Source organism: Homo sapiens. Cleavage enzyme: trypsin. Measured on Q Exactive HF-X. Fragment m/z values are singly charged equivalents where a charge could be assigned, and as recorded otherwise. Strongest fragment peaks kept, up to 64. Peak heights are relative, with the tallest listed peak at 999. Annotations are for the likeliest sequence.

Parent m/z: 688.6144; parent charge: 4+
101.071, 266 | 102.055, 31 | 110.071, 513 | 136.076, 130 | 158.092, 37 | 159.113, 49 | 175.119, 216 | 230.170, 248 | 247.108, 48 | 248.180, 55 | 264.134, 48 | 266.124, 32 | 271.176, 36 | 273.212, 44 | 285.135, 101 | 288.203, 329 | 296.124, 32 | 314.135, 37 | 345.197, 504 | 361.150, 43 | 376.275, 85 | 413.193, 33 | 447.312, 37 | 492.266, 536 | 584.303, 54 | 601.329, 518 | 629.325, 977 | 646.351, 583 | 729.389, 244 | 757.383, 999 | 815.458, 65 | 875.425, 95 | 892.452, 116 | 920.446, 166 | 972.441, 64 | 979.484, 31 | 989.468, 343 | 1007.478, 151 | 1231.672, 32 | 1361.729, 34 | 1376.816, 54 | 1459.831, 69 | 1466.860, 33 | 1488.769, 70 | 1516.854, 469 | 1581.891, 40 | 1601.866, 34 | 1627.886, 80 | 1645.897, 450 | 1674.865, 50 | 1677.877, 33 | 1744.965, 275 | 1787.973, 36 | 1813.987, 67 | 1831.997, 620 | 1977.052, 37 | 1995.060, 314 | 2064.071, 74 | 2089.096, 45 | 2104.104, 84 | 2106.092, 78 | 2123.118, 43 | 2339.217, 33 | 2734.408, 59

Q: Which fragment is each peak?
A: 175.12 (y(1) +R) | 288.20 (y(2) +L) | 601.33 (y(5) +PSE) | 815.46 (y(7) +LT) | 1459.83 (y(11)) | 1516.85 (y(12) +G) | 1645.90 (y(13) +E) | 1744.97 (y(14) +V) | 1832.00 (y(15) +S) | 1995.06 (y(16) +Y) | 2123.12 (y(17) +Q) | 345.20 (b(1) +[+229.1629]-N[+0.9840]) | 492.27 (b(2) +F) | 629.33 (b(3) +H) | 757.38 (b(4) +Q) | 920.45 (b(5) +Y) | 1007.48 (b(6) +S) | 158.09 (y(1)-NH3) | 271.18 (y(2)-NH3) | 584.30 (y(5)-NH3) | 1627.89 (y(13)-H2O) | 1813.99 (y(15)-H2O) | 1977.05 (y(16)-H2O) | 2106.09 (y(17)-NH3) | 989.47 (b(6)-H2O) | 729.39 (a(4)) | 892.45 (a(5)) | 979.48 (a(6)) | 266.12 (int(HQ)) | 285.14 (int(FH)) | 296.12 (int(PSE-H2O)) | 314.14 (int(PSE)) | 413.19 (int(FHQ)) | 101.07 (imm. Q) | 102.06 (imm. E) | 110.07 (imm. H) | 136.08 (imm. Y) | 230.17 (intact tag)

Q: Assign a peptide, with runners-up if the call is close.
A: [+229.1629]-N[+0.9840]FHQYSVEGGK[+229.1629]ETLTPSELR (0.99)

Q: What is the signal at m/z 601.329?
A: The signal at m/z 601.329 corresponds to y(5), namely the last 5 residues (PSELR), charge 1+.